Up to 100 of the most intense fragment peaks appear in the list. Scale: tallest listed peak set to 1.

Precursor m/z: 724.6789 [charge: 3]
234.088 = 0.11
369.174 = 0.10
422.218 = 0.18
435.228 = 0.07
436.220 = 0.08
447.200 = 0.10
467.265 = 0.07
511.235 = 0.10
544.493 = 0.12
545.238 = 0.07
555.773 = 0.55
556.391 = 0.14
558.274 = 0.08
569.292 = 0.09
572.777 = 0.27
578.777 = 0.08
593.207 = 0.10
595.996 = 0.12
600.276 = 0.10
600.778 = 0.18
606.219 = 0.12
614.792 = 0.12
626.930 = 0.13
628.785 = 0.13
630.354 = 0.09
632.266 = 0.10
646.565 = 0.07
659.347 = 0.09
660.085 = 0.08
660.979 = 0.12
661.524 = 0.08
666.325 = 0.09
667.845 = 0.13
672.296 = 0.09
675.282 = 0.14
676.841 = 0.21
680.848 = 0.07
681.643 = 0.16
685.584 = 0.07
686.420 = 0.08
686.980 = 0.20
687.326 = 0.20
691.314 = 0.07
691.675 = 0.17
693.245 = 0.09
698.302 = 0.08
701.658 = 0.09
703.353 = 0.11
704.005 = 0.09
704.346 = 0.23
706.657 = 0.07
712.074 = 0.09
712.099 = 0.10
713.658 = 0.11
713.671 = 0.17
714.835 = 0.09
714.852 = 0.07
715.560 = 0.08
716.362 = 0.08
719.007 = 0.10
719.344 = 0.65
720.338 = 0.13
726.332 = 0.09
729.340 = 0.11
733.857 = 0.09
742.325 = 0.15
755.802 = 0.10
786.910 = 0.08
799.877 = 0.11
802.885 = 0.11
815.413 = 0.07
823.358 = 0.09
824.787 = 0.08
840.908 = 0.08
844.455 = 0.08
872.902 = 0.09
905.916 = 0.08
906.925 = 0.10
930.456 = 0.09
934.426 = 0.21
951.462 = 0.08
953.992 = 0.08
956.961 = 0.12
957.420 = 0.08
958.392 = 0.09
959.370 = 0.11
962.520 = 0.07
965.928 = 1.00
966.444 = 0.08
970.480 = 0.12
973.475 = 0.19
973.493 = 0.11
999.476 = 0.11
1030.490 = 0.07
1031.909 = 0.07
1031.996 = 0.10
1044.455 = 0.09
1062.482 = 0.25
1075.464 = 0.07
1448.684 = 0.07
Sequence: LKGEMM[Oxidation]DLQHGSLFFSTSK - 55%; alternatively LKGEM[Oxidation]MDLQHGSLFFSTSK - 40%
Annotated peaks (top candidate): 422.218 = y4; 555.773 = y10(2+); 569.292 = y5; 600.276 = b10(2+); 628.785 = b11(2+); 667.845 = y12-NH3(2+); 672.296 = b12(2+); 686.980 = y18(3+); 716.362 = y6; 719.007 = p-NH3(3+); 720.338 = b13-NH3(2+); 733.857 = y13(2+); 872.902 = y15(2+); 934.426 = b8; 957.420 = y17-NH3(2+); 965.928 = y17(2+); 973.493 = y9; 1044.455 = b9-H2O; 1062.482 = b9; 1448.684 = y13-H2O

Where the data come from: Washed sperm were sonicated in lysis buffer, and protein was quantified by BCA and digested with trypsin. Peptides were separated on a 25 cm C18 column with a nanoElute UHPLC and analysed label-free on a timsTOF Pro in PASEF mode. Sample details: organism: Macaca fascicularis; material: sperm. Proteolysis was carried out with trypsin. The experiment used timsTOF Pro as its mass spectrometer.